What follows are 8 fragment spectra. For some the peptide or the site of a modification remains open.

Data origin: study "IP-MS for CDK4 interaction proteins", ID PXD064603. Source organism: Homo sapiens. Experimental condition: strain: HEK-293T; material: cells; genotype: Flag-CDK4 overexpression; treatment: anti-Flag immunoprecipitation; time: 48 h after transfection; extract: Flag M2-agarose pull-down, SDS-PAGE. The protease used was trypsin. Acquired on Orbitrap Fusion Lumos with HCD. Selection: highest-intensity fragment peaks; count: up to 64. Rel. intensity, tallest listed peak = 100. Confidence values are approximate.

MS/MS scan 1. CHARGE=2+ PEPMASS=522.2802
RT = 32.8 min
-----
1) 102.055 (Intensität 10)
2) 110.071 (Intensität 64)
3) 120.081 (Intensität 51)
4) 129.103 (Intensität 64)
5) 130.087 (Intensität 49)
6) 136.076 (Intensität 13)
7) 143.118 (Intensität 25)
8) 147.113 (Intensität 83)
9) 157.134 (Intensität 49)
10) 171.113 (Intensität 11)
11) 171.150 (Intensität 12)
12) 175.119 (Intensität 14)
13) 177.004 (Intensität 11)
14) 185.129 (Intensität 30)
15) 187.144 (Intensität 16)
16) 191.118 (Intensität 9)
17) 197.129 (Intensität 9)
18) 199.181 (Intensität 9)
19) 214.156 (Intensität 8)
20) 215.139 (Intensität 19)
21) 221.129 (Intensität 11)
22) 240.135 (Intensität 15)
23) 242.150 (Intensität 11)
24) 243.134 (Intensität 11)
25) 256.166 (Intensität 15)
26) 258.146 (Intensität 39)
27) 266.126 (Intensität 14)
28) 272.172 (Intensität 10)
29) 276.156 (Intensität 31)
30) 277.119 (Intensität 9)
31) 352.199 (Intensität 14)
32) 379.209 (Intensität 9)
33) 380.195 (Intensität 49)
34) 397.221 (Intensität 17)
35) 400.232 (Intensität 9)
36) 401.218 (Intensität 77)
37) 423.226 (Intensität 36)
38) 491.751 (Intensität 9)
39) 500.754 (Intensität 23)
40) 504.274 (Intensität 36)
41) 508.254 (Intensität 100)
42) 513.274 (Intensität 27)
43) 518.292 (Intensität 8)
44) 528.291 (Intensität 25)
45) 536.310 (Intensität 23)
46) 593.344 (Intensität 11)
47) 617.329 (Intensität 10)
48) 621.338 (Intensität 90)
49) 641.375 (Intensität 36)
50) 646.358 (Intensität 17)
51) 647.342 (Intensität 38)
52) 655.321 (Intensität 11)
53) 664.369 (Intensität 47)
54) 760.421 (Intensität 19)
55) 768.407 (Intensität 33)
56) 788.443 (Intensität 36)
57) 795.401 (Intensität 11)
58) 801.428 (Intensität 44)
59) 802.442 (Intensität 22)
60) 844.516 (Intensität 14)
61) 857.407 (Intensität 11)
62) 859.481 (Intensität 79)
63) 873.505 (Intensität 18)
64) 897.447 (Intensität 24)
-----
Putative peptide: (+27.99)-TLHQIFEK
Estimated confidence: 80%
Could also be: T(+27.99)LHQIFEK [5%]
Peak labels for the first candidate:
102.055 → a1
110.071 → imm(H)
120.081 → imm(F)
129.103 → y1-H2O
130.087 → y1-NH3
147.113 → y1
214.156 → int(QI-CO)
215.139 → a2
242.150 → int(QI)
243.134 → b2
258.146 → y2-H2O
266.126 → int(HQ)
276.156 → y2
277.119 → int(FE)
352.199 → a3
379.209 → int(LHQ)
380.195 → b3
401.218 → y6++
423.226 → y3
508.254 → b4
513.274 → precursor-H2O++
536.310 → y4
593.344 → a5
621.338 → b5
646.358 → y5-H2O
647.342 → y5-NH3
664.369 → y5
768.407 → b6
801.428 → y6
897.447 → b7

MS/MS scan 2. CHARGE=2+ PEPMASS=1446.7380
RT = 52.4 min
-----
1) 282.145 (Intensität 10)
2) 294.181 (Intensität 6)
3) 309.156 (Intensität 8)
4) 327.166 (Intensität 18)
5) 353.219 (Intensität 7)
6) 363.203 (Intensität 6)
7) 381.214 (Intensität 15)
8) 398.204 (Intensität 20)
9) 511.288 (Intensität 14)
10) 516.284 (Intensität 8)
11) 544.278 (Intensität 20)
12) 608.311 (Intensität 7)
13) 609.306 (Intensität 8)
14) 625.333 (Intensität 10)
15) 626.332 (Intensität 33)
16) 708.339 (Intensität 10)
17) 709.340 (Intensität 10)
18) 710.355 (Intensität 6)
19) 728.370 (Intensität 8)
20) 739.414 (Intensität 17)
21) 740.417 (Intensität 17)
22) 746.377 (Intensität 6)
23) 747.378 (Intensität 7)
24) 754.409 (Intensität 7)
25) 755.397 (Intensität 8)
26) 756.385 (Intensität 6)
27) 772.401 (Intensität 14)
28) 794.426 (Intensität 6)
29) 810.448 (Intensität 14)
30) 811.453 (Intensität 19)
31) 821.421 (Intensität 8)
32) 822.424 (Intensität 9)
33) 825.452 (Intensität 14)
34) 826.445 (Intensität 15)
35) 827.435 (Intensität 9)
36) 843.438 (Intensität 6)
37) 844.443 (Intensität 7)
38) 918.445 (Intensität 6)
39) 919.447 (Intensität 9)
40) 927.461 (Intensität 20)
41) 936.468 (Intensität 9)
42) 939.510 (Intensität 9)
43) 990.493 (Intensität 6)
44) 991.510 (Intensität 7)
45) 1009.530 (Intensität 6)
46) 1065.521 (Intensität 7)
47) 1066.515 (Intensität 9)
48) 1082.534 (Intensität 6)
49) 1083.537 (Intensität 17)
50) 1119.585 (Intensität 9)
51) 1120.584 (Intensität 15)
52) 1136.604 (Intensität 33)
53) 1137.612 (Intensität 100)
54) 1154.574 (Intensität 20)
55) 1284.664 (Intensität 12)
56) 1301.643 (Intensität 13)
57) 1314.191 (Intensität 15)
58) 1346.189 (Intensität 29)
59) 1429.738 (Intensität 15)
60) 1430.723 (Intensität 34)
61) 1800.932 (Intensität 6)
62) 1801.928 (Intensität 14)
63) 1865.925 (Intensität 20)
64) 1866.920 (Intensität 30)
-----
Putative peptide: unknown

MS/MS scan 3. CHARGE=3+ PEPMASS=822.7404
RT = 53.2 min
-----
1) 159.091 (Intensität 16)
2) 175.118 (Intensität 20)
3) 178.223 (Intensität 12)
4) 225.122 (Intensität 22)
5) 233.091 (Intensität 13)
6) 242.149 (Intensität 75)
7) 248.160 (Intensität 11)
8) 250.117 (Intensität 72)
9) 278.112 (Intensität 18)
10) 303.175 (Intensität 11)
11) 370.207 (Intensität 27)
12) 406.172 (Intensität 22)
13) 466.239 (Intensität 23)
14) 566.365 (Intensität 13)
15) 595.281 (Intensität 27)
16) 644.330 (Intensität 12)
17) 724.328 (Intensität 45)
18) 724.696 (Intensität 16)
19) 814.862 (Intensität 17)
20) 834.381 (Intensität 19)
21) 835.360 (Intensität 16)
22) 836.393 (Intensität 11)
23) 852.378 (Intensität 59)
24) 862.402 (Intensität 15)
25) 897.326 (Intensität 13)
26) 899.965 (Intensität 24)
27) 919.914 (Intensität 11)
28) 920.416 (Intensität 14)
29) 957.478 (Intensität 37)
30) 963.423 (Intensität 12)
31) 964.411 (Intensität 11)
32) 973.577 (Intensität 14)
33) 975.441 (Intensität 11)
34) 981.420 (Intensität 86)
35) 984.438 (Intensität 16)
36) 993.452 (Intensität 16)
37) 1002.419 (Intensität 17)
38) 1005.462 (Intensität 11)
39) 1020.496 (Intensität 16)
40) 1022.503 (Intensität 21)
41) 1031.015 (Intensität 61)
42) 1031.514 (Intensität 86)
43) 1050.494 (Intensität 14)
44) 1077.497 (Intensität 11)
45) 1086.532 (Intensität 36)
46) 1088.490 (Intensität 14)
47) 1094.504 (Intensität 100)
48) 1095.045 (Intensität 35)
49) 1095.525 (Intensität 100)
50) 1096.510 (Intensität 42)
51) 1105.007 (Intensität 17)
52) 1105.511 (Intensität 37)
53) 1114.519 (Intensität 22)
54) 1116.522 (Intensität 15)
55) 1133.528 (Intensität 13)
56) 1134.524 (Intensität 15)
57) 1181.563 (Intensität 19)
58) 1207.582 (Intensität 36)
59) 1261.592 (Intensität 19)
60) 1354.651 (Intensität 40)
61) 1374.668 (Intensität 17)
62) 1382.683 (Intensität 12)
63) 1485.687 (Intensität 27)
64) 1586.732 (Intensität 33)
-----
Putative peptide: NYQFDFLRPQHSLFN(+0.98)YFTK
Estimated confidence: 65%
Could also be: NYQFDFLRPQ(+0.98)HSLFNYFTK [5%]
Peak labels for the first candidate:
248.160 → y2
250.117 → a2
278.112 → b2
406.172 → b3
466.239 → int(QHSL)
899.965 → y14++
957.478 → y15++
1020.496 → y8
1022.503 → y16-NH3++
1031.015 → y16++
1031.514 → y16++ M+1
1086.532 → y17-NH3++
1095.045 → y17++
1181.563 → b9
1382.683 → y11

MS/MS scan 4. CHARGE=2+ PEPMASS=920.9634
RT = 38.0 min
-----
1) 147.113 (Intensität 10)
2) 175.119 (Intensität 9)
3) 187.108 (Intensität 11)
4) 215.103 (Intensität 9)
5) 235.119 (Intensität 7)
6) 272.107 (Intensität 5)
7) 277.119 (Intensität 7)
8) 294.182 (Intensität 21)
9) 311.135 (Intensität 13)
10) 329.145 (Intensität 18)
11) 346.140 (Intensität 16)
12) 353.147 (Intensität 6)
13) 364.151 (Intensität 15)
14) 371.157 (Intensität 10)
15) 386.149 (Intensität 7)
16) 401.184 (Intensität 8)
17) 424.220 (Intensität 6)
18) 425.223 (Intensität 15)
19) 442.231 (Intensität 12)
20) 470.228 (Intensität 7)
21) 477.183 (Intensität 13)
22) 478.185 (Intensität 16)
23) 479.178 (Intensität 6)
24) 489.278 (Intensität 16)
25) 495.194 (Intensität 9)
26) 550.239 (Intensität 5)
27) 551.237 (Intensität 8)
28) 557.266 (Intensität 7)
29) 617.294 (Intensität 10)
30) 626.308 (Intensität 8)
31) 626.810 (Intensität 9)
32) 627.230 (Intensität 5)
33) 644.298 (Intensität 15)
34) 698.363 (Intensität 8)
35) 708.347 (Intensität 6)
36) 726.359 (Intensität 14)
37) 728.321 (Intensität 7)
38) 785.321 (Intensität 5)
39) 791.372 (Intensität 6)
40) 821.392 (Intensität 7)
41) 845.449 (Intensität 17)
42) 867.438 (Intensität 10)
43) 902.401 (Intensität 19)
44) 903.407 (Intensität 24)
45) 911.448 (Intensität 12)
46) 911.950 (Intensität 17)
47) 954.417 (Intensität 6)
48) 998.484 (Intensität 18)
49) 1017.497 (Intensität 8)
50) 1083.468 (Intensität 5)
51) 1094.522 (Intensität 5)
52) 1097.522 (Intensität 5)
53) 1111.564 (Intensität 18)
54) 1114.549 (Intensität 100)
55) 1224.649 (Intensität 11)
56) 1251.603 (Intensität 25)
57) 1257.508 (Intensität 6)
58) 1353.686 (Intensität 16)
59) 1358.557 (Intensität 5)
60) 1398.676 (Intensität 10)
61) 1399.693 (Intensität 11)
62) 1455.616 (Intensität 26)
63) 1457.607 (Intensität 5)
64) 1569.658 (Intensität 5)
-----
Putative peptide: EAQLFHPGDLQDLSNR selected as M+1
Estimated confidence: 90%
Could also be: none close
Explained intensity: 40%
Peak labels:
175.119 → y1
311.135 → b3-H2O
329.145 → b3
424.220 → b4-H2O
442.231 → b4
489.278 → y4
626.308 → y11++
626.810 → y11++ M+1
698.363 → a6
708.347 → b6-H2O
726.359 → b6
845.449 → y7
911.448 → precursor-H2O++
911.950 → precursor-H2O++ M+1
1017.497 → y9
1097.522 → y10-NH3
1114.549 → y10
1251.603 → y11
1398.676 → y12

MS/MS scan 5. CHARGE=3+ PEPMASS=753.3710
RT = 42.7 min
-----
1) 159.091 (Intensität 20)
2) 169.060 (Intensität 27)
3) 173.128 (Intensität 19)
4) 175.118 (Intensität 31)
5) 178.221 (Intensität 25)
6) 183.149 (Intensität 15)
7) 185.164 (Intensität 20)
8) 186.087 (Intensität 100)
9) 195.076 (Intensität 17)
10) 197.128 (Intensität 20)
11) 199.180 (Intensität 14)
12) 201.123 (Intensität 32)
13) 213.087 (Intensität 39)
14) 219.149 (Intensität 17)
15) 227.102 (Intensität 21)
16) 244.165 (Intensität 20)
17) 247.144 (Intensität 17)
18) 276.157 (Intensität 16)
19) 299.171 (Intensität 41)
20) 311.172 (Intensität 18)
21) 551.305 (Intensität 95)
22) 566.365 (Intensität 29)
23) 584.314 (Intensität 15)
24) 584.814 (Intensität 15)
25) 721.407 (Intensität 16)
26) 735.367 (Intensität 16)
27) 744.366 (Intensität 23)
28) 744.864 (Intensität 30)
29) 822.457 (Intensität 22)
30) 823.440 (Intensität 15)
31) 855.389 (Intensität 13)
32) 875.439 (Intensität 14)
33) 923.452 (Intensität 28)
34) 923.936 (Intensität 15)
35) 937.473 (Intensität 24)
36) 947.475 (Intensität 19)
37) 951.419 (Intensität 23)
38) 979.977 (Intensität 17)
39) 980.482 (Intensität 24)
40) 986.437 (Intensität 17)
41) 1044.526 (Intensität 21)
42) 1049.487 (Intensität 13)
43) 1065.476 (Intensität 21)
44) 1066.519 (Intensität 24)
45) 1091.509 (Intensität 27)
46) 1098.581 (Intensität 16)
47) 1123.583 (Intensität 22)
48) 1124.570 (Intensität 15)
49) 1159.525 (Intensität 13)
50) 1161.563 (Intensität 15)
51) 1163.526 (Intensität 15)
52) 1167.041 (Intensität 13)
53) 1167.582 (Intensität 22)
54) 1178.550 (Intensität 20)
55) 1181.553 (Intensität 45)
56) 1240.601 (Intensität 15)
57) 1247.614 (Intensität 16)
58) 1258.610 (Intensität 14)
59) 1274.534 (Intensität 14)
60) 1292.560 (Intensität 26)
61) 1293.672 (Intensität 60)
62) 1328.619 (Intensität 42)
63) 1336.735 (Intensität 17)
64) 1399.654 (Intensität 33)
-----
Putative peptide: GQIIGNFQAFDEDTGLPAHAR selected as M+1
Estimated confidence: 85%
Could also be: none close
Explained intensity: 38%
Peak labels:
169.060 → b2-NH3
175.118 → y1
186.087 → b2
276.157 → y5++
299.171 → b3
551.305 → y5
721.407 → y7
822.457 → y8
937.473 → y9
979.977 → y18++
980.482 → y18++ M+1
1049.487 → y10-NH3
1066.519 → y10
1163.526 → y11-H2O
1181.553 → y11
1328.619 → y12
1399.654 → y13

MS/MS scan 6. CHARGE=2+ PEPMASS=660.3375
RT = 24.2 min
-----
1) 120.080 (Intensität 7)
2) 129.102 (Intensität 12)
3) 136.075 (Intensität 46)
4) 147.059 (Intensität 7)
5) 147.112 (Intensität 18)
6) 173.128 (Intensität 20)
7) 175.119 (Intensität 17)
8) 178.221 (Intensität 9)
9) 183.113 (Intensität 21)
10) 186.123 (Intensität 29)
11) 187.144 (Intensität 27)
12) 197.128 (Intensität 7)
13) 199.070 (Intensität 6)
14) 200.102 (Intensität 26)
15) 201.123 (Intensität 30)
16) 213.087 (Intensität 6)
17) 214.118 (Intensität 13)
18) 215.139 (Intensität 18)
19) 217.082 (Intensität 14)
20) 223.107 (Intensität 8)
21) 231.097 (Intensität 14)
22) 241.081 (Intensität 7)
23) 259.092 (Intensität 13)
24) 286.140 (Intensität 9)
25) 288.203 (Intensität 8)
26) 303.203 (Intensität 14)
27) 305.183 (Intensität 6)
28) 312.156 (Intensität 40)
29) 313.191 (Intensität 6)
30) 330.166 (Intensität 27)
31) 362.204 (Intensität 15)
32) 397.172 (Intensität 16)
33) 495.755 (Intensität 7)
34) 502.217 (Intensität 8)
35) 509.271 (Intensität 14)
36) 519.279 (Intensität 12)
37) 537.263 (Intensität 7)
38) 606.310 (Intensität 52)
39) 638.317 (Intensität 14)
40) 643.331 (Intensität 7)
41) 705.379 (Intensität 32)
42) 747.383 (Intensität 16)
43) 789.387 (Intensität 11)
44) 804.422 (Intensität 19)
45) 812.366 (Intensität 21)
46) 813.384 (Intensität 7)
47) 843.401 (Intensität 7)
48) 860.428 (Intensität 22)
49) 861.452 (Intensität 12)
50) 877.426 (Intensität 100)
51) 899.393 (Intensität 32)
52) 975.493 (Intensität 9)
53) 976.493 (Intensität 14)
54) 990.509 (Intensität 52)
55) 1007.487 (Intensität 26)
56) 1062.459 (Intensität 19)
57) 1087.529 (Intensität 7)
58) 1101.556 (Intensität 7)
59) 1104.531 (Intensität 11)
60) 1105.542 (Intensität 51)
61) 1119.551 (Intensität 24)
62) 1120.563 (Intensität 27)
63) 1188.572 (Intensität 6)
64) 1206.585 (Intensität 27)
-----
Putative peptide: LSEID(+57.02)VSSEGVK
Estimated confidence: 90%
Could also be: none close
Explained intensity: 47%
Peak labels:
129.102 → y1-H2O
147.112 → y1
173.128 → a2
183.113 → b2-H2O
199.070 → int(SE-H2O)
201.123 → b2
217.082 → int(SE)
286.140 → int(ID(+57.02))
303.203 → y3
312.156 → b3-H2O
330.166 → b3
495.755 → y9++
502.217 → int(SEID(+57.02))
519.279 → y5
606.310 → y6
705.379 → y7
877.426 → y8
990.509 → y9
1119.551 → y10
1120.563 → y10 M+1
1188.572 → y11-H2O
1206.585 → y11

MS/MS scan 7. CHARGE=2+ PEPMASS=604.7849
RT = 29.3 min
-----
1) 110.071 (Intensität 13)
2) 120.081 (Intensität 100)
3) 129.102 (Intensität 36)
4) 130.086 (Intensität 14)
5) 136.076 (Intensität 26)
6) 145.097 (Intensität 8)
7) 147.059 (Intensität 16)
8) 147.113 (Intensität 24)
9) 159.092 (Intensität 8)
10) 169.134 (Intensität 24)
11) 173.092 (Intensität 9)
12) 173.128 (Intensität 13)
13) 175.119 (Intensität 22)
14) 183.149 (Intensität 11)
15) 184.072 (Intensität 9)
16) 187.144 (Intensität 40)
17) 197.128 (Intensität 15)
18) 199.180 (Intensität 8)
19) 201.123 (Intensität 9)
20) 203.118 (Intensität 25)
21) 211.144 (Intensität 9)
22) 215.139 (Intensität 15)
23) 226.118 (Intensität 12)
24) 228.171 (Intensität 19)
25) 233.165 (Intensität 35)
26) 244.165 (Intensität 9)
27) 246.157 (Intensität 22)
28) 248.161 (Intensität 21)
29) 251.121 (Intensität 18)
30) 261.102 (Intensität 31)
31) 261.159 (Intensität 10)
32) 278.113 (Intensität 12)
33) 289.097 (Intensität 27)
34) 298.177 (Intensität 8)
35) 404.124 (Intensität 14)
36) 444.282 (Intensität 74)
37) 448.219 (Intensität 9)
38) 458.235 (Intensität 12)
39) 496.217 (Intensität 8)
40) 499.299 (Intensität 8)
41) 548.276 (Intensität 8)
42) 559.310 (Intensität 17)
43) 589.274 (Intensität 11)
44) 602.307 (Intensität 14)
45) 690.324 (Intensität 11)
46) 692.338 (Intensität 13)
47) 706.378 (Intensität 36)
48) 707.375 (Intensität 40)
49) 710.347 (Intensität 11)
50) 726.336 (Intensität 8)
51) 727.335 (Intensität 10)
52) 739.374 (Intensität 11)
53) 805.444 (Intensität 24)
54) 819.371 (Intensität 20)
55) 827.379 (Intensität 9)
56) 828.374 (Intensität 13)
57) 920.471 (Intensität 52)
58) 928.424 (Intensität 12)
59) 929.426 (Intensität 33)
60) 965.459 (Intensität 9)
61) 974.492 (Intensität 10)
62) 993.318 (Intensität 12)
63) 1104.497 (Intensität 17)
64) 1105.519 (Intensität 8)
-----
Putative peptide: NC(+71.04)DVFDPVTK
Estimated confidence: 75%
Could also be: none close
Peak labels:
120.081 → imm(F)
129.102 → y1-H2O
130.086 → y1-NH3
147.113 → y1
248.161 → y2
261.102 → a2
289.097 → b2
298.177 → int(PVT)
404.124 → b3
444.282 → y4
559.310 → y5
706.378 → y6
805.444 → y7
920.471 → y8

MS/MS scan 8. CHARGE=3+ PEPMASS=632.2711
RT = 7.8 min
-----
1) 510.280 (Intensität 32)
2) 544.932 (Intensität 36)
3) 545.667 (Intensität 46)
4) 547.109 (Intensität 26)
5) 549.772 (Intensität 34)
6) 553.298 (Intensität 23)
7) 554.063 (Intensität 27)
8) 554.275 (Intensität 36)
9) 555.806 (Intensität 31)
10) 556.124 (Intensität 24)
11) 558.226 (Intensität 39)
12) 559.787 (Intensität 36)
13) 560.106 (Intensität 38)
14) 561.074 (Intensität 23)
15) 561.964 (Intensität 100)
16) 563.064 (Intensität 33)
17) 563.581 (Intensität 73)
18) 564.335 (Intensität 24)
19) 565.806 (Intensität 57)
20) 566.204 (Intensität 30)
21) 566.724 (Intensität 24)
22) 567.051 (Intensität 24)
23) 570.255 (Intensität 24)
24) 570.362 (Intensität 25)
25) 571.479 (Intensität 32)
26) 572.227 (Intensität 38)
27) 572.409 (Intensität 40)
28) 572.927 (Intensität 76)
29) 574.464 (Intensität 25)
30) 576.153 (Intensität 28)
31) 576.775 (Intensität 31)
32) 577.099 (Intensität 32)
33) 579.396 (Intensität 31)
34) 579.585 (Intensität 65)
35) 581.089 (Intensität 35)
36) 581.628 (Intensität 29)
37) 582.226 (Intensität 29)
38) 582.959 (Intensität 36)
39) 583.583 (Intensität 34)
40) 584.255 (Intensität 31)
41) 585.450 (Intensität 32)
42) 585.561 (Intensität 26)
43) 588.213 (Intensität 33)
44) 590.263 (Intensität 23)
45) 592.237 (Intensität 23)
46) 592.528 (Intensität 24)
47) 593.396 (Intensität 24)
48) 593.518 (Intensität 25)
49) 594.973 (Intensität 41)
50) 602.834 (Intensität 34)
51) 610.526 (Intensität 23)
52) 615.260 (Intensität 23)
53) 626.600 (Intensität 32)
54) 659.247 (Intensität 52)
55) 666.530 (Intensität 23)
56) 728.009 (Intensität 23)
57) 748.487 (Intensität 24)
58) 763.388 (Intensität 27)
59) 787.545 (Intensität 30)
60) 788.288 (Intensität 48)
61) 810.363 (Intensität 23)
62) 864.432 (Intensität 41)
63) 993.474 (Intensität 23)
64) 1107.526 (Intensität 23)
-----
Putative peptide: M(+15.99)QNDTAE(-18.01)NETTEKEEK
Estimated confidence: 15%
Could also be: M(+15.99)QND(-18.01)TAENETTEKEEK [15%]; M(+15.99)QNDT(-18.01)AENETTEKEEK [10%]
Peak labels for the first candidate:
588.213 → b5-H2O
626.600 → precursor-NH3+++
659.247 → b6-H2O
763.388 → y6
788.288 → b7
810.363 → y14++
864.432 → y7
993.474 → y8
1107.526 → y9